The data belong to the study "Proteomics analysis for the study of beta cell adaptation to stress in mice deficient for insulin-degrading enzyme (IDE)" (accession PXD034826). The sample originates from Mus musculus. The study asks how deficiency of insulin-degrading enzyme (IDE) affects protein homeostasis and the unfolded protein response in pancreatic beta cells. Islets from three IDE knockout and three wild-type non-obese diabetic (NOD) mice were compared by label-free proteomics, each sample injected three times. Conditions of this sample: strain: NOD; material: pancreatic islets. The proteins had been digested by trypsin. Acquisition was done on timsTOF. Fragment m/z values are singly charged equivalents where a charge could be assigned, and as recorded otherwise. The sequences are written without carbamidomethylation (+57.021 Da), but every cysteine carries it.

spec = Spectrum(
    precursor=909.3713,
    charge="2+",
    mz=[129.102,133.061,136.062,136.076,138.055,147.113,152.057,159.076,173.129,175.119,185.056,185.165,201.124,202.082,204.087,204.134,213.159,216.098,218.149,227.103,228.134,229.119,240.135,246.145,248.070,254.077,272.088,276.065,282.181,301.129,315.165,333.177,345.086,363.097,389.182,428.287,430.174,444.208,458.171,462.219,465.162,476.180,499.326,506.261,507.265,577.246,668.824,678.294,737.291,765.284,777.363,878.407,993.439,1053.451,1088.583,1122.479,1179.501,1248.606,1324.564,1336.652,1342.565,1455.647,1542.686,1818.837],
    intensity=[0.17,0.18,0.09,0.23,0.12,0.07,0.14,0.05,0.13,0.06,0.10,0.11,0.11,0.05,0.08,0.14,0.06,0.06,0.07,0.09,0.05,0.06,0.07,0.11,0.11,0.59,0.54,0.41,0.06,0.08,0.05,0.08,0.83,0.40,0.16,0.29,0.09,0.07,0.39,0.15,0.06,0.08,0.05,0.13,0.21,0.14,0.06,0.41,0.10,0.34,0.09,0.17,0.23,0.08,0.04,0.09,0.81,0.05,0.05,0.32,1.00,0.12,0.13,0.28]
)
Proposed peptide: DCSIYGEDTVTDEEGK
Est. probability: 99%
Alternatives: none
Formula: C73H112N18O34S
Theoretical neutral mass: 1816.7309 Da
Matched intensity: 57%
Measured neutral mass: 1816.728 Da
Order not shown by the fragments: D1-C2
Peak labels:
129.102  y1-H2O
136.076  imm. Y
147.113  y1
173.129  internal SI-CO
201.124  internal SI
204.134  y2
248.070  a2
276.065  b2
315.165  y3-H2O
333.177  y3
345.086  b3-H2O
363.097  b3
444.208  y4-H2O
458.171  b4-H2O
462.219  y4
465.162  internal YGED
476.180  b4
577.246  y5
678.294  y6
777.363  y7
878.407  y8
993.439  y9
1122.479  y10
1179.501  y11
1324.564  y12-H2O
1342.565  y12
1455.647  y13
1542.686  y14